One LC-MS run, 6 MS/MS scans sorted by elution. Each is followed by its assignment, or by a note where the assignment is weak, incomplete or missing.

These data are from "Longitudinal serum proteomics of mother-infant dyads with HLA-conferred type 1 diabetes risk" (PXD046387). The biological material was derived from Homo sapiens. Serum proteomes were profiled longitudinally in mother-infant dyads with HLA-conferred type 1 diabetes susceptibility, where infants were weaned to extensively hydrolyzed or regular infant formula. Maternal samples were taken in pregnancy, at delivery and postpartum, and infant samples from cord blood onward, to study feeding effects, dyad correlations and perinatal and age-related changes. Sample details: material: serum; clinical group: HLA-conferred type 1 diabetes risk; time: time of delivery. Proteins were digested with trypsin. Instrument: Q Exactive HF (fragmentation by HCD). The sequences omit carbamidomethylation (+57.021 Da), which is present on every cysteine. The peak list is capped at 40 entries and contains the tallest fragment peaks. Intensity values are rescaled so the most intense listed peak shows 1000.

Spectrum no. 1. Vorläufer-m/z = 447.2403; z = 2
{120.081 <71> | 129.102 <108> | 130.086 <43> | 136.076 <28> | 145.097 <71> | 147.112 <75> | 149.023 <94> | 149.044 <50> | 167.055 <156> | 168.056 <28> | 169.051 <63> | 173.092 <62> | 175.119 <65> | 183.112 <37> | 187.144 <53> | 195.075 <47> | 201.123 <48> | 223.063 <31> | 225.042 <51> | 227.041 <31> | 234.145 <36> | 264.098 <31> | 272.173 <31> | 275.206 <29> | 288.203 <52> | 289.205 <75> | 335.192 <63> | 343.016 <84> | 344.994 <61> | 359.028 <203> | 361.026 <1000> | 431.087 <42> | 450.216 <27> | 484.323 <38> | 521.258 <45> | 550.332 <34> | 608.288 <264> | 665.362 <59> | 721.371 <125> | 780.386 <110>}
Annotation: y1 +K 147.11 | y2 +K 275.21 | y4 +FQ 550.33 | y5 +D 665.36 | y6 +D 780.39 | y1-H2O 129.10 | y1-NH3 130.09 | a2 201.12 | immonium F 120.08
Best match: LDDFQKK
Assignment confidence: 90%
Alternative assignments: -
Precursor mass error: +0.7 ppm | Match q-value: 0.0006

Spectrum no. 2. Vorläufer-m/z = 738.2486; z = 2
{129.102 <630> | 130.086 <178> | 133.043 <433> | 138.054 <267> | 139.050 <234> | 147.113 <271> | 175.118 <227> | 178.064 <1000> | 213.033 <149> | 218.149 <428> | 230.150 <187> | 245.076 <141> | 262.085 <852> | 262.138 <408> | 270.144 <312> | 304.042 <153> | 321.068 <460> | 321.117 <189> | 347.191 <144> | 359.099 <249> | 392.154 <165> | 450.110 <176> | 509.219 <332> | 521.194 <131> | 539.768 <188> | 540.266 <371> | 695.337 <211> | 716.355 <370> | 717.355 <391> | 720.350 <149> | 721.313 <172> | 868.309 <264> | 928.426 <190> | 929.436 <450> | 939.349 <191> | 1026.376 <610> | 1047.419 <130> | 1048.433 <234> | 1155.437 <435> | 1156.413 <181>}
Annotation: y1 +K 147.11 | y2 +A 218.15 | y4 +CM 509.22 | y7 +S(fo)ED 868.31 | y8 +A 939.35 | y9 +S 1026.38 | y10 +E 1155.44 | b2 +CC 321.07 | b3 +E 450.11 | y1-H2O 129.10 | y1-NH3 130.09 | a1 133.04
Best match: CCESAS(fo)EDCMAK
Assignment confidence: 85%
Alternative assignments: -
Precursor mass error: -0.4 ppm | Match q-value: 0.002

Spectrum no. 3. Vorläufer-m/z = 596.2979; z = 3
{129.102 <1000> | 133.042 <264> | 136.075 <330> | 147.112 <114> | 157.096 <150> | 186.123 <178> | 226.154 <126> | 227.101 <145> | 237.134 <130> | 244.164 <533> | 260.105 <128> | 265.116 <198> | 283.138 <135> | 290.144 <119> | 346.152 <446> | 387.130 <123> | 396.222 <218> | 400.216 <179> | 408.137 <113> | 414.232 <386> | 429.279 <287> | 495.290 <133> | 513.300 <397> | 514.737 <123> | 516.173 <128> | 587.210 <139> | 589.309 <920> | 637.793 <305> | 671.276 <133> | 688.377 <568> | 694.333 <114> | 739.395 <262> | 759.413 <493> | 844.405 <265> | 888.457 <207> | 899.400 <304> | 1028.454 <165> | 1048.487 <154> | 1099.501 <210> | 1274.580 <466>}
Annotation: y1 +K 147.11 | y2 +P 244.16 | y4 +GK 429.28 | y5 +C 589.31 | y6 +V 688.38 | y7 +A 759.41 | y8 +E 888.46 | y9 +C 1048.49 | y11 +PE 1274.58 | y11²⁺ 637.79 | y12²⁺ +L 694.33 | y15²⁺ +GDK 844.41 | b2 +VG 157.10 | b4 +DK 400.22 | b5 +L 513.30 | b7 +PE 739.40 | b9²⁺ +CE 514.74 | b10 +A 1099.50 | y2-H2O 226.15 | b5-H2O 495.29 | a2 129.10 | internal GK 186.12 | internal PE 227.10 | internal VC 260.11 | internal CGK 346.15 | internal PEC 387.13 | internal GDKL 414.23 | internal PECE 516.17 | internal PECEA 587.21 | immonium C(cam) 133.04
Best match: VGDKLPECEAVCGKPK
Assignment confidence: 99%
Alternative assignments: -
Precursor mass error: -1.9 ppm | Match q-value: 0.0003

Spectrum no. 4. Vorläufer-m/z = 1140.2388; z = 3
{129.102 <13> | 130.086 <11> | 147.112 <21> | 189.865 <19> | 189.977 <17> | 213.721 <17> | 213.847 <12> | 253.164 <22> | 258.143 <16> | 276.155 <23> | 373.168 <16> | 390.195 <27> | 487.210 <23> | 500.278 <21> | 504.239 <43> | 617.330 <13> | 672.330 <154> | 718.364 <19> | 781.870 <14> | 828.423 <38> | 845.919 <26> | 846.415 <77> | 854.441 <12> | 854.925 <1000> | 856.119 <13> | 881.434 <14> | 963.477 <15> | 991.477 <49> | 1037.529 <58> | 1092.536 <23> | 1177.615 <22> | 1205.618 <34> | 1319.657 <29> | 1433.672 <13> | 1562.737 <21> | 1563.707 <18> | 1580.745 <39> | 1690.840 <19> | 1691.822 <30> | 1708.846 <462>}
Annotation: none
Best match: unknown

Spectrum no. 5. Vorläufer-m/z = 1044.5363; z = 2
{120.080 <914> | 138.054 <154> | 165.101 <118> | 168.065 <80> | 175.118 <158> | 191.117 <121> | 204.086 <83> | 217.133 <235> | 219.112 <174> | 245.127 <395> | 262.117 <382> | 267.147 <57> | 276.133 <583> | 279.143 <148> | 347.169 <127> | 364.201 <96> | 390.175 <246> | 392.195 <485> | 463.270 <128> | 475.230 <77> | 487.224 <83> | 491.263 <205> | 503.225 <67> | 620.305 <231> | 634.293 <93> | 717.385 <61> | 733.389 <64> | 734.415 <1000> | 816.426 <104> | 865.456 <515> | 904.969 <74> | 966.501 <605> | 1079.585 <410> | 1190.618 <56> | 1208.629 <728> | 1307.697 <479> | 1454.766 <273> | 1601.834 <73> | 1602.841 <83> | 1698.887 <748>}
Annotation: y1 +R 175.12 | y6 734.42 | y7 +M 865.46 | y8 +T 966.50 | y9 +L 1079.59 | y10 +E 1208.63 | y11 +V 1307.70 | y12 +F 1454.77 | y13 +F 1601.83 | y14 +P 1698.89 | b2 +(carb)-AF 262.12 | b3 +Q 390.18 | b4 +P 487.22 | b5 +F 634.29 | y6-NH3 717.39 | y10-H2O 1190.62 | y15-H2O²⁺ 904.97 | internal PF-CO 217.13 | internal PF 245.13 | internal FQ 276.13 | internal PFF 392.20 | internal PFFV 491.26 | internal PFFVE 620.31 | internal PFFVEL 733.39 | immonium F 120.08 | y13 M+1 1602.84
Best match: (carb)-AFQPFFVELTMPYSVIR
Assignment confidence: 80%
Alternative assignments: -

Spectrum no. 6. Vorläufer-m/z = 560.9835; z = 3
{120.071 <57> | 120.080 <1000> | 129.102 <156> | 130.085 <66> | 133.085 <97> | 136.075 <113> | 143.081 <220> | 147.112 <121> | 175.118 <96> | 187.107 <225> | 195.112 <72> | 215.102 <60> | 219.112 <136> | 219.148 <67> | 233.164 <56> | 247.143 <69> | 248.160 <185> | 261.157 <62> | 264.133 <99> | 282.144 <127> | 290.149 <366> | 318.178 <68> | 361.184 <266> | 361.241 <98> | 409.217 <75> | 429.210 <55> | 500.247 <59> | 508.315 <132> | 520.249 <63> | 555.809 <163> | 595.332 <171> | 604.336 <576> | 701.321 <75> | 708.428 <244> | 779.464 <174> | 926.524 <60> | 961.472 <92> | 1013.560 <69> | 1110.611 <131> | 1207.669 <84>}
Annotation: y1 +K 147.11 | y2 +T 248.16 | y3 +L 361.24 | y4 +F 508.32 | y6 +SI 708.43 | y7 +A 779.46 | y8 +F 926.52 | y9 +S 1013.56 | y10 +P 1110.61 | y10²⁺ 555.81 | y11 +P 1207.67 | y11²⁺ 604.34 | b1 +(carb)-V 143.08 | b2 +F 290.15 | b3 +A 361.18 | y1-H2O 129.10 | y1-NH3 130.09 | y11-H2O²⁺ 595.33 | internal PP 195.11 | internal FA 219.11 | internal IF-CO 233.16 | internal IF 261.16 | internal PPS-H2O 264.13 | internal PPS 282.14 | internal PPSF 429.21 | internal PPSFA 500.25 | immonium F 120.08
Best match: (carb)-VFAIPPSFASIFLTK
Assignment confidence: 80%
Alternative assignments: -